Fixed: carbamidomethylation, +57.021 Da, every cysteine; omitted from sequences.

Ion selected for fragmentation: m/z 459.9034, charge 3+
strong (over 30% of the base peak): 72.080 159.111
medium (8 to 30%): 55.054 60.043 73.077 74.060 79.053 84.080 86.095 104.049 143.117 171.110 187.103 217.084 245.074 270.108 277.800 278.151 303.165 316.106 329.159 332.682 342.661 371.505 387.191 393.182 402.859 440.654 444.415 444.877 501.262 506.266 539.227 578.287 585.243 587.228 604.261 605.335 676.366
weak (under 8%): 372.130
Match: SVEDATVAVLDMK (0.99)
Modified residues: none
Error: +1.9 ppm
Matched intensity: 49%
Backbone bonds with an ion: 6 of 12
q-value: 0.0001
Precursor neutral mass: 1376.688 Da
Fragment annotation:
y1^2+: 74.060
y2: 278.151
y3: 393.182
y4: 506.266
y5: 605.335
y5^2+: 303.165
y6: 676.366
b6-H2O: 585.243
a1: 60.043
a2: 159.111
Imm-V: 72.080
Imm-K-NH3: 84.080
Imm-L/I: 86.095

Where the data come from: The sample originates from Haloferax mediterranei ATCC 33500. Sample details: strain: R-4 (ATCC 33500); material: membrane fraction (detergent micelles); genotype: wild type; treatment: anaerobic with 50 mM nitrate (denitrifying); time: 6 days anaerobic incubation; medium: 20% salt water with 0.5% yeast extract; extract: Triton X-100 solubilised membrane proteins; method: reversed-phase peptide LC, positive ESI QTOF, Auto MS/MS. Peptides were produced with trypsin as the protease. Fragmented using CID.